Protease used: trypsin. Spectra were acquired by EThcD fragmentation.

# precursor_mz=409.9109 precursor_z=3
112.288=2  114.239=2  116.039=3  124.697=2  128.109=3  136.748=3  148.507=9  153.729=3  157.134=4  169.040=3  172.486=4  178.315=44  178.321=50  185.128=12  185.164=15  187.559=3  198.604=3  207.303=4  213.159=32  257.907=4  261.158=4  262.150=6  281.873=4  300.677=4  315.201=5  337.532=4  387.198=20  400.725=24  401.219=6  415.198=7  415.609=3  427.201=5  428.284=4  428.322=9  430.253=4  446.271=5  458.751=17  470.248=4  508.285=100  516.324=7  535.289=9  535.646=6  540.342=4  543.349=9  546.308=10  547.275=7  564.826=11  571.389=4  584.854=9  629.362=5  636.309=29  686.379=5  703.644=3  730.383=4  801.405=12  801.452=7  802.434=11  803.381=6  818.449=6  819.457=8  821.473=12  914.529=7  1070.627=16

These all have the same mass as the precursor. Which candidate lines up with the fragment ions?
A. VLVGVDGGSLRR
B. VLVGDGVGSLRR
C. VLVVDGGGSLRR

Answer: C
Count of matched b, y, c and z ions: 10 for A, 9 for B and 14 for C.

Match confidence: very high, 99%
Identified fragments:
y10(2+): 508.285
b2: 213.159
y9(2+): 458.751
c11: 1070.627
a2: 185.164
z8: 801.405
y11(2+): 564.826
c4: 428.322
c5: 543.349
z4+H: 516.324
c10: 914.529
c9: 801.452
z2: 315.201
z6: 629.362
z7: 686.379
z3: 428.284